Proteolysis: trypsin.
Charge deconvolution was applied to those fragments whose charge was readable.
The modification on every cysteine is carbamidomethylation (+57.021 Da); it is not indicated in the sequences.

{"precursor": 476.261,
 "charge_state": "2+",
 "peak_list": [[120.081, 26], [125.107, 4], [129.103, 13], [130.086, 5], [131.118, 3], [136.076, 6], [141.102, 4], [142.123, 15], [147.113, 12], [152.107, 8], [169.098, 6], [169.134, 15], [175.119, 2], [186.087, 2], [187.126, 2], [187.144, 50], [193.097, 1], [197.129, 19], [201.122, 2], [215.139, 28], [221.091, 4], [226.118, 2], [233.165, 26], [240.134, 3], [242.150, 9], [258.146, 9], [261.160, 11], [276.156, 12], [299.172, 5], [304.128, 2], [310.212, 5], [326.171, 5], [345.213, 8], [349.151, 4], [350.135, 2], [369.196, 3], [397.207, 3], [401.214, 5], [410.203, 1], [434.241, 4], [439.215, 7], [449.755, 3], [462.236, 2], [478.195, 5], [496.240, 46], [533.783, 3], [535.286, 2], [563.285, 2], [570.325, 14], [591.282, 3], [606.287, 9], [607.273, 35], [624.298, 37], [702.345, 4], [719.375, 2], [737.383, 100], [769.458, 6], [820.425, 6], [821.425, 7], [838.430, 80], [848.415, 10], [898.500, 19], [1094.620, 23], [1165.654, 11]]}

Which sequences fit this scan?
LTLQGYEK
How sure: very high, 99%
Also possible: none close

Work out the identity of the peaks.
129.103	y1-H2O
130.086	y1-NH3
136.076	imm. Y
147.113	y1
186.087	int QG
187.144	a2
193.097	int GY-CO
197.129	b2-H2O
215.139	b2
221.091	int GY
242.150	int LQ
258.146	y2-H2O
276.156	y2
299.172	int LQG
310.212	b3-H2O
349.151	int QGY
350.135	int GYE
369.196	y6++
439.215	y3
462.236	int LQGY
478.195	int QGYE
496.240	y4
606.287	y5-H2O
607.273	y5-NH3
624.298	y5
719.375	y6-H2O
737.383	y6
820.425	y7-H2O
838.430	y7

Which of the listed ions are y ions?
y1, y2, y3, y4, y5, y6 and y7.